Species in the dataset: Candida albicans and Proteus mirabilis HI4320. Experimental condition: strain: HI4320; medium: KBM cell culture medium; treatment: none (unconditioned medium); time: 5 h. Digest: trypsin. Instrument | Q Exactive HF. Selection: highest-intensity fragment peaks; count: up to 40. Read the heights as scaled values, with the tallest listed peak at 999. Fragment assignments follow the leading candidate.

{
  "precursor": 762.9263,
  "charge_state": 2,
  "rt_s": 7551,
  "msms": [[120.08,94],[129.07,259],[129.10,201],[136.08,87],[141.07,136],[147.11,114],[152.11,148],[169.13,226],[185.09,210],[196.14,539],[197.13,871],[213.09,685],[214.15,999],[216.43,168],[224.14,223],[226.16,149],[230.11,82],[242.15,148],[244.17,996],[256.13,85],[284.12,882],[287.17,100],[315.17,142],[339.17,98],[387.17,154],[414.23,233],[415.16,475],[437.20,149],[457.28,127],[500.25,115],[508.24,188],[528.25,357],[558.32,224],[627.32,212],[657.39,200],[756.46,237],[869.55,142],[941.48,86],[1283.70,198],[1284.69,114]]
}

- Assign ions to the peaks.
  147.11: y1, 244.17: y2, 457.28: y5, 558.32: y6, 657.39: y7, 756.46: y8, 869.55: y9, 1283.70: y13, 242.15: b2, 129.10: y1-H2O, 226.16: y2-H2O, 224.14: b2-H2O, 437.20: b4-NH3, 508.24: b5-NH3, 214.15: a2, 284.12: internal PDA, 315.17: internal VTGG, 415.16: internal PDAM, 528.25: internal PDAMI, 627.32: internal PDAMIV

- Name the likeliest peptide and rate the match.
  QLPDAMIVVTGGVPK
Reliability: 0.99
Alternatives: n/a